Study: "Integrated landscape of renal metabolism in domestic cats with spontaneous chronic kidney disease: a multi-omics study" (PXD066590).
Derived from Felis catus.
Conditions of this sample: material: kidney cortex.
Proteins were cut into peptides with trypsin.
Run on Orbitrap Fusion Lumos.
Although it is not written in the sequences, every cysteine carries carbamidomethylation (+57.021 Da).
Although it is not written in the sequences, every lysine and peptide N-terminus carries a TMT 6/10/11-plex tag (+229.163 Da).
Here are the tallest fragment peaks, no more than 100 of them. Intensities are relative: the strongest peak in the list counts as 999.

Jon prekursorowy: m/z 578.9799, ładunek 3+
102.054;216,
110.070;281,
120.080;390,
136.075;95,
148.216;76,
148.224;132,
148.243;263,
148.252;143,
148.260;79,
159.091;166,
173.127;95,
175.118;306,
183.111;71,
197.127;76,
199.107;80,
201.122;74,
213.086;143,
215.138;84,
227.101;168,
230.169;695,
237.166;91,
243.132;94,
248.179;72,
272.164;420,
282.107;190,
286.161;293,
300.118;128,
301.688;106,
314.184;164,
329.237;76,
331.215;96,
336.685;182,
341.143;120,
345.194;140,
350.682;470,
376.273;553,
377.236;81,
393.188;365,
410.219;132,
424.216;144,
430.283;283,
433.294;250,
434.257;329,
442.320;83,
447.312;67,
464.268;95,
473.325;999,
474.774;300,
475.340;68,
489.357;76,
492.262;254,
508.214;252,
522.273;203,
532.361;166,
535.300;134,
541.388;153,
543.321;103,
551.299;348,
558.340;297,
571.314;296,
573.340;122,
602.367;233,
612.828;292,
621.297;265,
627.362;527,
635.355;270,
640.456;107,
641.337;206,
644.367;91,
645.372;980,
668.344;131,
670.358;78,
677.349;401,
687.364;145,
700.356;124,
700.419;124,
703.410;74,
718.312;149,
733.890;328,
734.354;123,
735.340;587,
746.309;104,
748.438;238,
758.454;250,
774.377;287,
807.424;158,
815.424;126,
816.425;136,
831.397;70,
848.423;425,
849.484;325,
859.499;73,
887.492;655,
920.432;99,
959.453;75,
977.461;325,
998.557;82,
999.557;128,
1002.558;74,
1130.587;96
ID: TVQSLEINLDSMR
Estimated probability: 0.99
Alternative assignments: none
Calculated monoisotopic mass: 1733.9185 Da
Explained intensity: 32%
Bond coverage: 11 of 12
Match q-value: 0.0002
Measured neutral mass: 1733.918 Da
Peak identities:
  102.054 imm(E)
  175.118 y(1)
  230.169 intact tag
  331.215 b(1)
  393.188 y(3)
  430.283 b(2)
  508.214 y(4)
  558.340 b(3)
  621.297 y(5)
  627.362 b(4)-H2O
  645.372 b(4)
  718.312 y(6)-NH3
  735.340 y(6)
  758.454 b(5)
  831.397 y(7)-NH3
  848.423 y(7)
  859.499 a(6)
  887.492 b(6)
  959.453 y(8)-H2O
  977.461 y(8)